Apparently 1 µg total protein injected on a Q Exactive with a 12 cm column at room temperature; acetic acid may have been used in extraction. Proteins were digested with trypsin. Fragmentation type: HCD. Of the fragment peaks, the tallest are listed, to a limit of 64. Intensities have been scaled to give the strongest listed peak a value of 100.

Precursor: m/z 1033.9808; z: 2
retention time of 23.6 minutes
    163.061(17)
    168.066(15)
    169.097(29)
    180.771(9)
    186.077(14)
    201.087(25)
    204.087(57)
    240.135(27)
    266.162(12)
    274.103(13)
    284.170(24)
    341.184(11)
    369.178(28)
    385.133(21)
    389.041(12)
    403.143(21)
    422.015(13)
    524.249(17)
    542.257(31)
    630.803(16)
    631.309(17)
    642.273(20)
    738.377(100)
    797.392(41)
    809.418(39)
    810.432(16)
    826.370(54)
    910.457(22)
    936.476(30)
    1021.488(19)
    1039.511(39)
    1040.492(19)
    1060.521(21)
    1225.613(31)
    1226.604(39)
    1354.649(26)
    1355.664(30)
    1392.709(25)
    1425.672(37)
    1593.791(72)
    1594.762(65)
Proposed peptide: AESDAPAAESVETAPVEEHK [confident, 99%]
Modified residues: none
Calculated mass: 2065.9440 Da
Precursor neutral mass: 2065.947 Da
Order taken from the database: A1-E2, S3-D4, P6-A7, S10-V11, P15-V16, H19-K20
Ion assignments:
* 169.097 = AP internal
* 201.087 = b2
* 240.135 = APA internal
* 266.162 = y2-H2O
* 274.103 = SDA internal
* 284.170 = y2
* 369.178 = PAAE internal
* 385.133 = b4-H2O
* 403.143 = b4
* 524.249 = y4-H2O
* 542.257 = y4
* 642.273 = b7
* 738.377 = y6
* 797.392 = y15++
* 809.418 = y7
* 910.457 = y8
* 1021.488 = y9-H2O
* 1039.511 = y9
* 1225.613 = y11
* 1354.649 = y12
* 1425.672 = y13
* 1593.791 = y15